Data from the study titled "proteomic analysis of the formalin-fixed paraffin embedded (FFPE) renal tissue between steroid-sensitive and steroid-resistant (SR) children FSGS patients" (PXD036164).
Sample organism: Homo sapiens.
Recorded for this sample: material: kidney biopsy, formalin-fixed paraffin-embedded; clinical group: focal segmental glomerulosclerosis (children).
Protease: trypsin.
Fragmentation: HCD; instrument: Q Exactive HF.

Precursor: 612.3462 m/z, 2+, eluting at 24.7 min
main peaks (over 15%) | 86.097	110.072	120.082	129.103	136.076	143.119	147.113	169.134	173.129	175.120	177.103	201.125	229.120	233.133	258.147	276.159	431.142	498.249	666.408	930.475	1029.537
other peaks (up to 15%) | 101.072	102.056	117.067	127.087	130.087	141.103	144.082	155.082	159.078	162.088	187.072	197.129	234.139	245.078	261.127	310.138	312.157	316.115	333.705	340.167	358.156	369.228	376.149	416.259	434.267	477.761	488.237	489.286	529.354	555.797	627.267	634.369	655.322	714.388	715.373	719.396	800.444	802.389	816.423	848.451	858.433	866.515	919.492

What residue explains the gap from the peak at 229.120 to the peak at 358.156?
The observed gap, 129.036, agrees with the residue mass of glutamate (E), 129.043.

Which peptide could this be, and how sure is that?
1) IDESIHLQLR [firm]

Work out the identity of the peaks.
L/I immonium (86.10) | Q immonium (101.07) | E immonium (102.06) | H immonium (110.07) | y1 (175.12) | a2 (201.13) | b2 (229.12) | y5^2 (333.71) | b3 (358.16) | y3 (416.26) | y8-H2O^2 (489.29) | y4 (529.35) | y9^2 (555.80) | y5 (666.41) | y7 (866.52)

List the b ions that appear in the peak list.
b2 and b3.